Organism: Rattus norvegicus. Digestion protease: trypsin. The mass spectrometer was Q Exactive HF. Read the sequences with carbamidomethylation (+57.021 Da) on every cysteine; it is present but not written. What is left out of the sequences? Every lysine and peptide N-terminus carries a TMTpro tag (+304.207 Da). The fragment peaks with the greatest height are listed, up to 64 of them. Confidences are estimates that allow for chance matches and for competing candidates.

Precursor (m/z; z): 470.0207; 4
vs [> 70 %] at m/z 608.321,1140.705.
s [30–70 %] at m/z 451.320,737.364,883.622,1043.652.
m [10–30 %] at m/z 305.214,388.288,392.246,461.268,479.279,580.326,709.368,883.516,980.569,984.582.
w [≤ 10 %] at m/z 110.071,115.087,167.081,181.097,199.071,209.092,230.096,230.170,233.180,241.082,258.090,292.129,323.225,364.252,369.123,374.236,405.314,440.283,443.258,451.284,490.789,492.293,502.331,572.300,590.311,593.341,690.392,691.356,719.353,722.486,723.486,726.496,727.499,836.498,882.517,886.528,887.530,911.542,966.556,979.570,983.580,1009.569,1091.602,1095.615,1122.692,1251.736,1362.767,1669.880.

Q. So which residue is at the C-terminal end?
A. K (lysine).

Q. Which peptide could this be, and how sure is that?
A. SSEEPCKK (0.99)

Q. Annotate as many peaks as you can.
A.
y4 1140.71
b3 608.32
y3 1043.65
b4 737.36
y1 451.32
y2 883.62
b2 479.28
intact tag 305.21
b1 392.25
a3 580.33
b2-H2O 461.27
a4 709.37
PC-CO internal 230.10
PC internal 258.09
b3-H2O 590.31
a2 451.28
PCK internal 690.39
y5-H2O 1251.74
a1 364.25
b4-H2O 719.35
y4-H2O 1122.69
CK internal 593.34

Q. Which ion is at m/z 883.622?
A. The ion y2 gives the peak at m/z 883.622; it corresponds to the last 2 residues (KK), charge 1+.

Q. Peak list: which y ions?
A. y1, y2, y3 and y4.

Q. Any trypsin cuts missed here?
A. missed=1; after K7.

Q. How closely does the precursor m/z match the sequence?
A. The computed m/z is 470.0209; the error is therefore -0.5 ppm.